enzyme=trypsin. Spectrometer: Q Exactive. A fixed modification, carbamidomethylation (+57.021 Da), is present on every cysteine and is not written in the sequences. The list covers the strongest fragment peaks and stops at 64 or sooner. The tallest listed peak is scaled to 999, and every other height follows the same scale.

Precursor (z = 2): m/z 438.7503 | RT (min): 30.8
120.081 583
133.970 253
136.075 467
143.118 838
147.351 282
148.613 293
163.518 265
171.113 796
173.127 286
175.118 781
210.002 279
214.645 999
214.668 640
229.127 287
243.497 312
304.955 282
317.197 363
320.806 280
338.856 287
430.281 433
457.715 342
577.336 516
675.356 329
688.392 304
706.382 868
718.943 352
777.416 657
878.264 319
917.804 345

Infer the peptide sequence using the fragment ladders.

Precursor record: m/z 438.7503 | charge 2+ | neutral mass 875.486 Da.

The y ions, taken from the C-terminus, build up from water plus a proton (19.018):
y1 175.118: +156.100 = R
y3 317.197: +142.079 = maybe A + A
y4 430.281: +113.084 = L/I
y5 577.336: +147.055 = F
y6 706.382: +129.046 = E
y7 777.416: +71.034 = A
Intact peptide (MH+) less the final y ion: 99.08 = V

Partial sequence: VAEFL(142.079 Da)R. I and L are not distinguished.

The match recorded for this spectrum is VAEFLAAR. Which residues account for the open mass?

AA weighs 142.074, for the gap of 142.079.
Peptide mass: 875.487 Da (calculated).

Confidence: firm, 99%
Identified fragments:
- y1, 175.118
- y3, 317.197
- y4, 430.281
- y5, 577.336
- y6, 706.382
- y7, 777.416
- b2, 171.113
- y2-NH3, 229.127
- a2, 143.118
- immonium F, 120.081